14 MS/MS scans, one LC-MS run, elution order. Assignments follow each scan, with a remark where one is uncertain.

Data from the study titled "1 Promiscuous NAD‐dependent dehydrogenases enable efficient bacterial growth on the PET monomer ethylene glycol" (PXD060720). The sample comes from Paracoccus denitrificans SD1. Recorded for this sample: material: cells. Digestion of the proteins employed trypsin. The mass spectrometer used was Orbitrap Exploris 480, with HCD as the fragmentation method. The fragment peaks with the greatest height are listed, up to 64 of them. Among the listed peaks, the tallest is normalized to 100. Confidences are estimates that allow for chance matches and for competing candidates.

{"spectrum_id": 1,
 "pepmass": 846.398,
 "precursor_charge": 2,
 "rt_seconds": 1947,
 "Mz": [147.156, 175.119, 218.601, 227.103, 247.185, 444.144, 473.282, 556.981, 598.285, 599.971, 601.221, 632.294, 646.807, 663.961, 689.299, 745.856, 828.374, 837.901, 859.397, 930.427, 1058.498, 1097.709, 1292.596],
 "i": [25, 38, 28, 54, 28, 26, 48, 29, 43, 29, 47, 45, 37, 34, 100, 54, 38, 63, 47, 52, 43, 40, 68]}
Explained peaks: no assignments
ID: no reliable match

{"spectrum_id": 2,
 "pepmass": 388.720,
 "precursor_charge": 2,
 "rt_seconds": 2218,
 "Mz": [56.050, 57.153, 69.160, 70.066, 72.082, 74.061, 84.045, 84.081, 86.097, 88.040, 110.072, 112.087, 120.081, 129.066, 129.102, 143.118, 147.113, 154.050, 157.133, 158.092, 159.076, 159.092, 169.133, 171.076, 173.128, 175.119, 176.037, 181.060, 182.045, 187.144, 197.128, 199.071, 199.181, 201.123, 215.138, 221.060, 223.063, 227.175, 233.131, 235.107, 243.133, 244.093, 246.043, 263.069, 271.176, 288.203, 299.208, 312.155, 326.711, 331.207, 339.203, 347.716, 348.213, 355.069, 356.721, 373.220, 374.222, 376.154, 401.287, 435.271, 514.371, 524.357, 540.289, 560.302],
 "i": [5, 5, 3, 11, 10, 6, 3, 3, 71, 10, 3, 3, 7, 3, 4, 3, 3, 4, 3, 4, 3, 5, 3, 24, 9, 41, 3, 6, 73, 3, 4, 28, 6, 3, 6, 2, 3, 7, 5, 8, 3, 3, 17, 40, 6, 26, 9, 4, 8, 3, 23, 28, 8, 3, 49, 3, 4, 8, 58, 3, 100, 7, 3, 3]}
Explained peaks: no assignments
ID: none found

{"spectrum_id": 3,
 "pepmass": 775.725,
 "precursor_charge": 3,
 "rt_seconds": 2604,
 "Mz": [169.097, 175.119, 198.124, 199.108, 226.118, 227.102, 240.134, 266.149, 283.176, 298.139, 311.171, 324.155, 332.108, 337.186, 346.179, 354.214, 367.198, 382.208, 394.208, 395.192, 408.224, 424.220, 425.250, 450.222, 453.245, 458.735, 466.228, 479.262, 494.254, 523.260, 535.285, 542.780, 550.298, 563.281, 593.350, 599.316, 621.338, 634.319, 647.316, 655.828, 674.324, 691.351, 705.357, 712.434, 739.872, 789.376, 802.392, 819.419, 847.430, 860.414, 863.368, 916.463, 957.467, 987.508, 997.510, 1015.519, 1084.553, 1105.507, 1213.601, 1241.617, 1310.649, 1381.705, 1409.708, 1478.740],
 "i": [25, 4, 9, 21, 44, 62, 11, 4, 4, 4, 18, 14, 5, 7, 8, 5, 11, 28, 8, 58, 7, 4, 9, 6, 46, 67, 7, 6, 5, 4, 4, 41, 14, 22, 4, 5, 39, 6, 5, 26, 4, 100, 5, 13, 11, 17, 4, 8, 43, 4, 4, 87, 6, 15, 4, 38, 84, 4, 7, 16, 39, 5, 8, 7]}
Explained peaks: no assignments
ID: no confident match

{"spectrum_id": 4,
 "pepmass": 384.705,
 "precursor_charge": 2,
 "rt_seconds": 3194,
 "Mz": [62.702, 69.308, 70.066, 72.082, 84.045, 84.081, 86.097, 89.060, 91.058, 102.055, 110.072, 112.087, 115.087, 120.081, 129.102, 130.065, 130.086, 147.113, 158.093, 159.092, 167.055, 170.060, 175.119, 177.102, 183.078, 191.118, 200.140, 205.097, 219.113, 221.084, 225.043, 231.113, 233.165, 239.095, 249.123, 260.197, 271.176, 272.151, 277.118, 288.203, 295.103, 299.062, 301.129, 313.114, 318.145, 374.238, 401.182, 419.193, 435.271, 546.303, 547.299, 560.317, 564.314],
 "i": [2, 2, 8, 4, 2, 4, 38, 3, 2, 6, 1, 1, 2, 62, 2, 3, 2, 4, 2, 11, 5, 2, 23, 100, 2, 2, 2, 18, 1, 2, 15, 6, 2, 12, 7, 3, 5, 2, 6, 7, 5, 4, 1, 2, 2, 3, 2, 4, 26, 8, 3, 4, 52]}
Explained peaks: no assignments
ID: not identified

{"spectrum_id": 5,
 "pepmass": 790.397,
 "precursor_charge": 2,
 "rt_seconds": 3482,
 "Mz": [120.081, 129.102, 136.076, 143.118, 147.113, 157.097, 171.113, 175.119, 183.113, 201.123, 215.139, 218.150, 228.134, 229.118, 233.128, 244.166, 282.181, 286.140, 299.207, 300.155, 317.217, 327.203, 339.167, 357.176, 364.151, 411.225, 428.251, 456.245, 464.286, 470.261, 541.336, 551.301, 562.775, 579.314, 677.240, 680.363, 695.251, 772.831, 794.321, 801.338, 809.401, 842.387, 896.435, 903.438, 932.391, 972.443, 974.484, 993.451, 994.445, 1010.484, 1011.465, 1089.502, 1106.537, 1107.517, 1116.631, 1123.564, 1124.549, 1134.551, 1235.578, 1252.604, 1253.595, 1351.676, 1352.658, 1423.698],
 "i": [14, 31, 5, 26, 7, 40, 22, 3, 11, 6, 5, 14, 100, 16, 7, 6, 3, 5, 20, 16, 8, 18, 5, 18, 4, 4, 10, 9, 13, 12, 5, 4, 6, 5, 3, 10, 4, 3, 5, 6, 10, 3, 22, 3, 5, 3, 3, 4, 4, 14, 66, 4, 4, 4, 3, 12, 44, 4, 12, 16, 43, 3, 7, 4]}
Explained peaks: no assignments
ID: none found

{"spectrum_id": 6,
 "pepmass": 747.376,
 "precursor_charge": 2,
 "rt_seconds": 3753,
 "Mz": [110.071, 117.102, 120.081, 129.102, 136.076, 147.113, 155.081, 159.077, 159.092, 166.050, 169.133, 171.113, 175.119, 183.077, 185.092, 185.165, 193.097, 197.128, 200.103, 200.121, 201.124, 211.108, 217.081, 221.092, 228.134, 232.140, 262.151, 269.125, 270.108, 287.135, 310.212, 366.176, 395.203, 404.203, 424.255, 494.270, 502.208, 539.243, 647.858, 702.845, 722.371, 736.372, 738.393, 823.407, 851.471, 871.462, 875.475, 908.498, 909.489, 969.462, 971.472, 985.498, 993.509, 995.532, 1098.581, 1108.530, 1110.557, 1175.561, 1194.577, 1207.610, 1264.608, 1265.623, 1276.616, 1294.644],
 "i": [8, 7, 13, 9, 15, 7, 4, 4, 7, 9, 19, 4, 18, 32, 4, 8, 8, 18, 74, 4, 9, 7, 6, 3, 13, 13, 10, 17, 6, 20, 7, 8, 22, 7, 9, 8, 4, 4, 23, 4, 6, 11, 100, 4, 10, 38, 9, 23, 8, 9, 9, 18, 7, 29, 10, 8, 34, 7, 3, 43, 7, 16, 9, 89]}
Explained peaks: no assignments
ID: no peptide assigned

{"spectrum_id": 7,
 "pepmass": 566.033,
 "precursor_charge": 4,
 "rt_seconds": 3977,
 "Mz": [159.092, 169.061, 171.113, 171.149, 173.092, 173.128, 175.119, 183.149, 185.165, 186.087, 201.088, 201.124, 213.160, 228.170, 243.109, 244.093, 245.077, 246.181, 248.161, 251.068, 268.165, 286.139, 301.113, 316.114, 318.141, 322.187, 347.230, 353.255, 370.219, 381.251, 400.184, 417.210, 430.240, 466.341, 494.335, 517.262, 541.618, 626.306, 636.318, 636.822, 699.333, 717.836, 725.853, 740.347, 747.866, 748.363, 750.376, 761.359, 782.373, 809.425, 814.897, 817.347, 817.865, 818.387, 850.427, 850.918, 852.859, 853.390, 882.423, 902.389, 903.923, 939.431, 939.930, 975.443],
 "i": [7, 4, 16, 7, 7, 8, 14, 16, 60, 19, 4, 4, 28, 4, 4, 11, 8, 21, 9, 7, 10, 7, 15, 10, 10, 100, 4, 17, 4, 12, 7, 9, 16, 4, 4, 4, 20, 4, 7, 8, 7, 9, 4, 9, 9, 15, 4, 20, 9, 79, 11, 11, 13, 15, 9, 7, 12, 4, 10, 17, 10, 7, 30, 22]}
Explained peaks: no assignments
ID: unknown

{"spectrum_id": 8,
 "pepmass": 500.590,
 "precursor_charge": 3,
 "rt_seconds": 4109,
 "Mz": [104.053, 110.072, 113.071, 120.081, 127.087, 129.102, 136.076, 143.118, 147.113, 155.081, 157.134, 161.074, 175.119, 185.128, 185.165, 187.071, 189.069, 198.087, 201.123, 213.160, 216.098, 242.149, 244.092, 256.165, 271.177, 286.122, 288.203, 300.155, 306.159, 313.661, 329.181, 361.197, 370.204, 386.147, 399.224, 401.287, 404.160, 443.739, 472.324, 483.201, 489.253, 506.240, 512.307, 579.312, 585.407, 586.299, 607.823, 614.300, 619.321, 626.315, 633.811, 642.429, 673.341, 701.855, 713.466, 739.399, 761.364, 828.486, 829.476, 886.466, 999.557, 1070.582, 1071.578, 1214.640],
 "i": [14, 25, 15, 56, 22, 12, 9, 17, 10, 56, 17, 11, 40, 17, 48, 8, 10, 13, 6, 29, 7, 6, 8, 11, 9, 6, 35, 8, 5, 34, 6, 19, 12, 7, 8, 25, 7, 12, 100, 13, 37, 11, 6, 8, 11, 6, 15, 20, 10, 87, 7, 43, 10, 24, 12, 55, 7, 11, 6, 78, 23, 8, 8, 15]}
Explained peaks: no assignments
ID: unknown

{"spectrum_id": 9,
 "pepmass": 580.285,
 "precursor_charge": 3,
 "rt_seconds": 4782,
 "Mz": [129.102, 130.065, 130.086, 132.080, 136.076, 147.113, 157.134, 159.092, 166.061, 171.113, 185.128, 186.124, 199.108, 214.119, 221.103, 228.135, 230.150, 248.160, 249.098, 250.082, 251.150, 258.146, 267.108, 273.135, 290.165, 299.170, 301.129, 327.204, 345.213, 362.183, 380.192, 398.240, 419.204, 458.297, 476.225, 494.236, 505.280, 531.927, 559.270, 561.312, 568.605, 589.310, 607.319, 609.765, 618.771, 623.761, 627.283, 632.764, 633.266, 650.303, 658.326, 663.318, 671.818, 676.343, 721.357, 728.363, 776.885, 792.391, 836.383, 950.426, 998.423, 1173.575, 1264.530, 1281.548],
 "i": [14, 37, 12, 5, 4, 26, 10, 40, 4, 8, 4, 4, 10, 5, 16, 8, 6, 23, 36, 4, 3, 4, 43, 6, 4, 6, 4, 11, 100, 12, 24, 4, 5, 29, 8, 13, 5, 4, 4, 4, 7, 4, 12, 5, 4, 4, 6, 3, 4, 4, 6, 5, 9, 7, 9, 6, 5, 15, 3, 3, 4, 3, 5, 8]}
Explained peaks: {"y1-H2O": 129.102, "y1-NH3": 130.086, "imm(Y)": 136.076, "y1": 147.113, "y2-H2O": 230.150, "y2": 248.160, "y3-H2O": 327.204, "y3": 345.213, "y4": 458.297, "y5": 561.312, "b13-NH3++": 632.764, "b13-NH3++ M+1": 633.266, "b13-NH3": 1264.530, "b13": 1281.548}
ID: SAEATEAAYAGRCLPTK 80%; other 20%

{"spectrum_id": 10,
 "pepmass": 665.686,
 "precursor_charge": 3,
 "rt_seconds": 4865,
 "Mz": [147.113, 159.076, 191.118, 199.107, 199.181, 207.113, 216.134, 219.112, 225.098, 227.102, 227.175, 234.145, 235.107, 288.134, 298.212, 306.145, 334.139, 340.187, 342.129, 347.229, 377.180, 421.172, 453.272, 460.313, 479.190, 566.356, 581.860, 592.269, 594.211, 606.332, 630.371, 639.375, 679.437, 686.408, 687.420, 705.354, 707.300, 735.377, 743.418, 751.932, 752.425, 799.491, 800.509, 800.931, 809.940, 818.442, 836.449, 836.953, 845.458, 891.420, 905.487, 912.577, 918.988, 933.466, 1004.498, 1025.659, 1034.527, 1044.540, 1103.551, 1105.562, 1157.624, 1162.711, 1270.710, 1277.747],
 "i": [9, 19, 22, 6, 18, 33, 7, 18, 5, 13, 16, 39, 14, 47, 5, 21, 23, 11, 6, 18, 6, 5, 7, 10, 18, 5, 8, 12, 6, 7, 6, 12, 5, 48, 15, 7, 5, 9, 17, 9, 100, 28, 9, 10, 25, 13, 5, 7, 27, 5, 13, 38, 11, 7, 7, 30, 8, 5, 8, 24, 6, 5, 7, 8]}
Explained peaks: no assignments
ID: unknown
Part of the spectrum fits: ASFADPENHIILPEIISK (3+), giving y1 147.113, b2 159.076, y2 234.145, b3 306.145, y3 347.229, b4 377.180, y4 460.313, y6 686.408, y7 799.491, y8 912.577, y9 1025.659

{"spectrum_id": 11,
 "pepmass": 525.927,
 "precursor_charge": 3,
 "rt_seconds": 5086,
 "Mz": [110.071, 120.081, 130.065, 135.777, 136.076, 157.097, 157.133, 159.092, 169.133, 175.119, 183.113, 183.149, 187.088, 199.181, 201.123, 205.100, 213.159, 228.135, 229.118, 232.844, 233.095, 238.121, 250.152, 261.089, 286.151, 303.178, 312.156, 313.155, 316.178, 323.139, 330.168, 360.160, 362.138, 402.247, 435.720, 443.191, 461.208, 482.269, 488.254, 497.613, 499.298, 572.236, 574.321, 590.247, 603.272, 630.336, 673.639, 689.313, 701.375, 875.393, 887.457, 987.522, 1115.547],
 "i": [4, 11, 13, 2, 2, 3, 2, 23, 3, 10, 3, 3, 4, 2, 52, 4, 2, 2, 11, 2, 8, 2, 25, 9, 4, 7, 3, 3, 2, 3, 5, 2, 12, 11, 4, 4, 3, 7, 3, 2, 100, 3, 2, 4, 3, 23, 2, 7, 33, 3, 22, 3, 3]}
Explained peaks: no assignments
ID: unknown

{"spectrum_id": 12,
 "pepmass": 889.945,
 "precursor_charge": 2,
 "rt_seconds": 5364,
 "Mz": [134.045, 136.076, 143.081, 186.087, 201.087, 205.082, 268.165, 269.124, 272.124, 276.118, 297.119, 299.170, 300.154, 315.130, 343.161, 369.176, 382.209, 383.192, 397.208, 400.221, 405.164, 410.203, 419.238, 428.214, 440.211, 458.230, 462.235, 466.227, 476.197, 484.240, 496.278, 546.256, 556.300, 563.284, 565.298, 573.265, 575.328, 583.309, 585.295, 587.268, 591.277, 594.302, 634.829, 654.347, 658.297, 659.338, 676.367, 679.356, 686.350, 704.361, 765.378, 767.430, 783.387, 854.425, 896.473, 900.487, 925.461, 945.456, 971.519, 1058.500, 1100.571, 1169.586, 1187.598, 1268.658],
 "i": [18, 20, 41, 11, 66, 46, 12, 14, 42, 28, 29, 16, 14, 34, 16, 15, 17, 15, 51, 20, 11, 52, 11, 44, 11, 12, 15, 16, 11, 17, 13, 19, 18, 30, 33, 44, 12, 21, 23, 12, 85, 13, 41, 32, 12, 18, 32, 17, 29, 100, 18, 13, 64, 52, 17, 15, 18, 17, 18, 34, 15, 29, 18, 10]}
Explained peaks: no assignments
ID: unassigned

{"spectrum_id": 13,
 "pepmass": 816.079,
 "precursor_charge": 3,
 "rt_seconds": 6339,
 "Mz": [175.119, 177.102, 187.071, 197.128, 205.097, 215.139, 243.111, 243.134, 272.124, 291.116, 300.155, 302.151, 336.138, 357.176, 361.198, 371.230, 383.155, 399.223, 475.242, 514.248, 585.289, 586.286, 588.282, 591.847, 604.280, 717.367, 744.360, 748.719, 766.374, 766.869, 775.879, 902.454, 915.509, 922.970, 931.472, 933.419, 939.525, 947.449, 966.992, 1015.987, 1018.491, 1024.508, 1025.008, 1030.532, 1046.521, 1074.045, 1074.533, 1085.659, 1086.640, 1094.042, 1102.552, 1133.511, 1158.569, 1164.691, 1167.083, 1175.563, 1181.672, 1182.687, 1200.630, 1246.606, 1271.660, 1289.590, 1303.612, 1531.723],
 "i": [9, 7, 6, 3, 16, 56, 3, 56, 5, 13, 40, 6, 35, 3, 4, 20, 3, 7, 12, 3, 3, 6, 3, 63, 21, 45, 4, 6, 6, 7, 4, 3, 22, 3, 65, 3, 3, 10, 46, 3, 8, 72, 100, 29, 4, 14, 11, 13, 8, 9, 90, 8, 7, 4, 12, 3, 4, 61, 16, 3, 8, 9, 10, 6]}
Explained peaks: no assignments
ID: no confident match

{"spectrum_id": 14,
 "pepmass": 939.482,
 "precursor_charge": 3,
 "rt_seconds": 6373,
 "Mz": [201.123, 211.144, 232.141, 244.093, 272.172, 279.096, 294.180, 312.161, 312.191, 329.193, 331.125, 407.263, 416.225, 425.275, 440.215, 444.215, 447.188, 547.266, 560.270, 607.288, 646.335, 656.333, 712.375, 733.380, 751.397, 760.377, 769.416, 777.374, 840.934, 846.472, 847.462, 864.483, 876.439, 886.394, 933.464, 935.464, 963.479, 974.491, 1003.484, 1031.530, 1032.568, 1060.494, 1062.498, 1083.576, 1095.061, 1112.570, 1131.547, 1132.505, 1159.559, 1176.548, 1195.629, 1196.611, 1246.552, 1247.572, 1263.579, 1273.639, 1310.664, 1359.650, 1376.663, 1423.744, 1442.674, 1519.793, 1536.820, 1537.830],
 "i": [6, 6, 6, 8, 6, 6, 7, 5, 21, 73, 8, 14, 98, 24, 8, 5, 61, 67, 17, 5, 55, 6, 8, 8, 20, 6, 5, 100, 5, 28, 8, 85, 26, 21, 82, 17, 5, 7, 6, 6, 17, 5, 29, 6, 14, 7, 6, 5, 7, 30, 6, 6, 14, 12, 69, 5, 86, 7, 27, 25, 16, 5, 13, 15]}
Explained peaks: no assignments
ID: none found